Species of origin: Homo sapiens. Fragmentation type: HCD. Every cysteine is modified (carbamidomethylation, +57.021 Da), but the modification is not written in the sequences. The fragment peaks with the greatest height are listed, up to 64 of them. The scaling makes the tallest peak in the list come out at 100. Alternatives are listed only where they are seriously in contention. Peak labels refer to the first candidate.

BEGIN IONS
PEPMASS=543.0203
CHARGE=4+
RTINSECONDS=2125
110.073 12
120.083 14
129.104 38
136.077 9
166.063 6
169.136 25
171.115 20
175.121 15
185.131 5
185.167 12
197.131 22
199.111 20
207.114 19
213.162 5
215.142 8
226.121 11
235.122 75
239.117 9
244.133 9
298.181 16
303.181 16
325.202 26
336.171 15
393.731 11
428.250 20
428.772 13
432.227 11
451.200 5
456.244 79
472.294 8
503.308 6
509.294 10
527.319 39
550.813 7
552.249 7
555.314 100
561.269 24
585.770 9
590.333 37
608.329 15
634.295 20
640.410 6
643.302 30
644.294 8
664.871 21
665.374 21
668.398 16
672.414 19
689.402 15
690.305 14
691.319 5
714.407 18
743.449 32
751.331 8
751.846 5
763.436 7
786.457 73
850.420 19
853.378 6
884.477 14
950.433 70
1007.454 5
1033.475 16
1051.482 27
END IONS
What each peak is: 175.12: y(1), 303.18: y(2), 432.23: y(3), 561.27: y(4), 853.38: y(6), 950.43: y(7), 1051.48: y(8), 643.30: y(10)++, 325.20: b(3), 456.24: b(4), 555.31: b(5), 668.40: b(6), 884.48: b(8), 1033.48: y(8)-H2O, 585.77: y(9)-H2O++, 634.30: y(10)-H2O++, 428.25: a(4), 527.32: a(5), 171.12: int. TP-CO, 185.17: int. VL-CO, 197.13: int. LT-H2O, 199.11: int. TP, 213.16: int. VL, 215.14: int. LT, 235.12: int. PH, 239.12: int. HT, 336.17: int. PHT, 451.20: int. TDPH, 110.07: immonium H, 136.08: immonium Y
Ranked matches: {"RPAMVLTDPHTPYEEEQR": "almost certain"}
Modifications: none
Formula: C93H145N27O31S
Calculated mass: 2168.0321 Da
Explained intensity: 59%
Cleavages seen: 12 of 17
From protein: Interleukin-17 receptor A (IL17RA, Q96F46)
Species: Homo sapiens
Neutral mass: 2168.052 Da
Order not shown by the fragments: R1-A3, T7-D8, P9-H10, Y13-E14